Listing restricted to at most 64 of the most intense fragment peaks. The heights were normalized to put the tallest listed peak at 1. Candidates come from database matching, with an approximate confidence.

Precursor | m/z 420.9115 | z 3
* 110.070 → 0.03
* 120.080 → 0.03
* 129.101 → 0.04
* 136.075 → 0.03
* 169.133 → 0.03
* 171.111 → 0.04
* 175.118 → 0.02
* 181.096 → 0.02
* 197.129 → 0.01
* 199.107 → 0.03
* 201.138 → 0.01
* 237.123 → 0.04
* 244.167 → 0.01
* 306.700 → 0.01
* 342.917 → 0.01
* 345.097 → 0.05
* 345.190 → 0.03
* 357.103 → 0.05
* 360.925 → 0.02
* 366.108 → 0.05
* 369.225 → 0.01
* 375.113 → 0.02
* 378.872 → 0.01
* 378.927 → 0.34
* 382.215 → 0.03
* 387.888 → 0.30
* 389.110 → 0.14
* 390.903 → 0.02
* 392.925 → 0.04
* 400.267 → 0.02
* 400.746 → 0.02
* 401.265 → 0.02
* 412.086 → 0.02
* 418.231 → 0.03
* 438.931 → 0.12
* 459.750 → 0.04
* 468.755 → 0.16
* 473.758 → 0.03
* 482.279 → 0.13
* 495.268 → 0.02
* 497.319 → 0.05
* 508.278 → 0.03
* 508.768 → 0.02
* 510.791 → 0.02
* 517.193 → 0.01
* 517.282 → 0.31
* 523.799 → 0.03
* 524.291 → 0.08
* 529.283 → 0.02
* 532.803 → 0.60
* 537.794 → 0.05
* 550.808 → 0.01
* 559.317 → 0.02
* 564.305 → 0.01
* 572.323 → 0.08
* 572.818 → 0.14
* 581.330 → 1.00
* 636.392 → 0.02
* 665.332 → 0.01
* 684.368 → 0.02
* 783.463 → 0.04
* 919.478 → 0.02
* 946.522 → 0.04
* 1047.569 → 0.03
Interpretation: VPTYFRPRPK (99%)
PTMs: none; Precursor mass error: -1.0 ppm; Share of listed intensity explained: 60%; Bond coverage: 7 of 9; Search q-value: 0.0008; Residues whose order the peaks leave open: F5-R6, P9-K10
Interpreted peaks: 120.080 (imm. F); 129.101 (y1-H2O); 136.075 (imm. Y); 169.133 (a2); 171.111 (int. PT-CO); 181.096 (int. PT-H2O); 197.129 (b2); 199.107 (int. PT); 244.167 (y2); 387.888 (y9^3+); 400.267 (y3); 400.746 (y6^2+); 482.279 (y7^2+); 497.319 (y4); 523.799 (y8-H2O^2+); 524.291 (y8-NH3^2+); 532.803 (y8^2+); 572.323 (y9-H2O^2+); 572.818 (y9-NH3^2+); 581.330 (y9^2+); 636.392 (y5-NH3); 783.463 (y6-NH3); 946.522 (y7-NH3); 1047.569 (y8-NH3)

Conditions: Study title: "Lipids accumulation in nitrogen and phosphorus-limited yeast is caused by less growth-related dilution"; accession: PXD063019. Organisms in this study: Yarrowia lipolytica and Rhodotorula toruloides. Sample details: strain: IFO0880; material: cells; method: label-free data-dependent acquisition, Orbitrap Fusion Lumos. Digest: trypsin. Fragmentation was done with HCD.